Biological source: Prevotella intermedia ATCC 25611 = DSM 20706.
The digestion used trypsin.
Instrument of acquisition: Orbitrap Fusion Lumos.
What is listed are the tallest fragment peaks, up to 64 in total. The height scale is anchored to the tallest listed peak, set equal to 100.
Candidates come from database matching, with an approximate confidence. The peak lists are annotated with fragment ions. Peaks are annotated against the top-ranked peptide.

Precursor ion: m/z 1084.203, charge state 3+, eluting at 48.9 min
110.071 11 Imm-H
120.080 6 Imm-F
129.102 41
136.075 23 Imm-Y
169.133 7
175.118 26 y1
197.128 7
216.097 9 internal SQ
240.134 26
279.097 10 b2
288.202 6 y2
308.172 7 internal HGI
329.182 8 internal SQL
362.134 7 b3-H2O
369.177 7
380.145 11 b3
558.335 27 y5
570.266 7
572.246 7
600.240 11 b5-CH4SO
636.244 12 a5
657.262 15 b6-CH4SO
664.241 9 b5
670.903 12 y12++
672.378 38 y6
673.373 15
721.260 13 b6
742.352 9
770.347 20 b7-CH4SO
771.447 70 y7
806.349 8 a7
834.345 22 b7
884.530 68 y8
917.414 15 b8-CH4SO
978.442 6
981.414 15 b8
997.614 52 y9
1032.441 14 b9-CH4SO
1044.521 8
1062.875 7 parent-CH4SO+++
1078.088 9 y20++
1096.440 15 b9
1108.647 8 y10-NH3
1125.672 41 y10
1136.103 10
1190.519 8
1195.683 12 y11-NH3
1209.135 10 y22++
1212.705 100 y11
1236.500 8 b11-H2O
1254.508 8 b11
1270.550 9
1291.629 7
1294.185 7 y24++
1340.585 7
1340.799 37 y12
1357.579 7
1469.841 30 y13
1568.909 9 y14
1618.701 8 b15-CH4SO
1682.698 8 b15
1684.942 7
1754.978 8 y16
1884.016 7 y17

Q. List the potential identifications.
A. {"YDTM(ox)HGIFN(deam)GTIEADVEKSQLIVNGNVIR": "good, 85%", "YDTMH(ox)GIFN(deam)GTIEADVEKSQLIVNGNVIR": "speculative, 15%"}

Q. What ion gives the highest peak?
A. For m/z 1212.705, the assignment is y11: the last 11 residues (SQLIVNGNVIR), charge 1+.